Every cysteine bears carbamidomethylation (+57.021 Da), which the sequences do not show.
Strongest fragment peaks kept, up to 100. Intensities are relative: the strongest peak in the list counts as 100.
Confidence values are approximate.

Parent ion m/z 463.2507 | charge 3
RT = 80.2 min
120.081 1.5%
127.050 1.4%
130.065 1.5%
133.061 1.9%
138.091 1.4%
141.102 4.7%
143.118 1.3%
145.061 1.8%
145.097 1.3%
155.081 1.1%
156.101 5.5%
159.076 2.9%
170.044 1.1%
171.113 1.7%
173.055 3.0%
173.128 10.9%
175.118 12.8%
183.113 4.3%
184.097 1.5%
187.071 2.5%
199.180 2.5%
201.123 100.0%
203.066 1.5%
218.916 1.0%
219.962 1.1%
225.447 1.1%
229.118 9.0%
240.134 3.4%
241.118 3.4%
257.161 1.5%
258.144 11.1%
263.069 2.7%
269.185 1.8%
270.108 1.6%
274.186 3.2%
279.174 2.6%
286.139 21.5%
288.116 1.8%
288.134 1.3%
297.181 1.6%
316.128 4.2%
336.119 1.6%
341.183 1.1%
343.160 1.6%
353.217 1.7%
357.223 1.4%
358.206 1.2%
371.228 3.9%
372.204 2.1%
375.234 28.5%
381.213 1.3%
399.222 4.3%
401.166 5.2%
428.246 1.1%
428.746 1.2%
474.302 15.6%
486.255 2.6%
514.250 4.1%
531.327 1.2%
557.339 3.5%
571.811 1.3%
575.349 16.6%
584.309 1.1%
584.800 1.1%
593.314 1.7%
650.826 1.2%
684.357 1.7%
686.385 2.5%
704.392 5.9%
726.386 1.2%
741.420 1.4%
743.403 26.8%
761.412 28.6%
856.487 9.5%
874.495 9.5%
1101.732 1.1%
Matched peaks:
143.118,internal-GL-CO
145.061,internal-N[+0.9840]G-CO
159.076,internal-GE-CO
171.113,internal-GL
173.055,internal-N[+0.9840]G
175.118,y1
187.071,internal-GE
201.123,a2
229.118,b2
257.161,y2-NH3
270.108,internal-GET-H2O
274.186,y2
279.174,y5-H2O²⁺
286.139,internal-IN[+0.9840]G
288.116,internal-GET
357.223,y3-H2O
358.206,y3-NH3
372.204,y7-H2O²⁺
375.234,y3
381.213,y7²⁺
399.222,internal-IN[+0.9840]GL
401.166,b4
428.746,y8-H2O²⁺
474.302,y4
486.255,a5
514.250,b5
557.339,y5-H2O
575.349,y5
684.357,b7
686.385,y6-H2O
704.392,y6
743.403,y7-H2O
761.412,y7
856.487,y8-H2O
874.495,y8
Putative peptide: DIN[+0.9840]GLLGETVTVR
Estimated confidence: likely, 80%

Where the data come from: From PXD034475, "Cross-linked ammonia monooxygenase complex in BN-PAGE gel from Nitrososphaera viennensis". The sample derives from Nitrososphaera viennensis EN76. Sample conditions: strain: EN76; material: membrane protein complex (ammonia monooxygenase band); treatment: DSSO cross-linking; medium: freshwater medium with ammonium chloride and pyruvate, continuous culture; extract: DDM membrane extract, BN-PAGE band 7. Digestion protease: trypsin. The measurements used Q Exactive HF as the mass spectrometer and HCD for fragmentation.